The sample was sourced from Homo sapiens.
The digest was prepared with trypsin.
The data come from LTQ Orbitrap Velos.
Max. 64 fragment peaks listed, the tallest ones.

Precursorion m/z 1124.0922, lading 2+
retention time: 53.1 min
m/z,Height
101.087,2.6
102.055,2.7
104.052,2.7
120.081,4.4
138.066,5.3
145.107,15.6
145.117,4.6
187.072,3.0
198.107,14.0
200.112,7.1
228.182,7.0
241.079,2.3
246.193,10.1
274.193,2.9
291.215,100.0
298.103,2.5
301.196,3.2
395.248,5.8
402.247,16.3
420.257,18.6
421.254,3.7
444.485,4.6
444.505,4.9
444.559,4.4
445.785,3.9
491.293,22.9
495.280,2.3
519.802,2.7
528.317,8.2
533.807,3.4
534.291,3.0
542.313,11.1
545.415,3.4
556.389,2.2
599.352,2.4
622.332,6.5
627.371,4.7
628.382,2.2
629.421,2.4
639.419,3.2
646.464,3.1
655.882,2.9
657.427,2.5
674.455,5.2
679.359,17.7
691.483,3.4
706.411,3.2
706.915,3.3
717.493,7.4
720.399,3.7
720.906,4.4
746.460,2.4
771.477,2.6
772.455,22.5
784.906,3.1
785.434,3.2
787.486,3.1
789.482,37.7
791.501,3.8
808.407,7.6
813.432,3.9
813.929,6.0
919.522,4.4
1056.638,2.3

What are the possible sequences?
* [+144.1021]-RK[+144.1021]TDFFIGGEEGMAEK[+144.1021] - very high, 99%

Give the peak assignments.
291.215 (y1) | 420.257 (y2) | 491.293 (y3) | 622.332 (y4) | 679.359 (y5) | 808.407 (y6) | 674.455 (b3) | 789.482 (b4) | 627.371 (b8^2) | 655.882 (b9^2) | 720.399 (b10^2) | 784.906 (b11^2) | 813.432 (b12^2) | 274.193 (y1-17) | 402.247 (y2-18) | 556.389 (b2-17) | 657.427 (b3-17) | 771.477 (b4-18) | 772.455 (b4-17) | 919.522 (b5-17) | 545.415 (a2) | 646.464 (a3) | 187.072 (internal-GE) | 102.055 (imm E) | 104.052 (imm M) | 120.081 (imm F) | 720.906 (b10^2 13C) | 813.929 (b12^2 13C)

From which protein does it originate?
Nuclear migration protein nudC (NUDC, Q9Y266), residues 38 to 53.

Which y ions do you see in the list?
y1, y2, y3, y4, y5 and y6.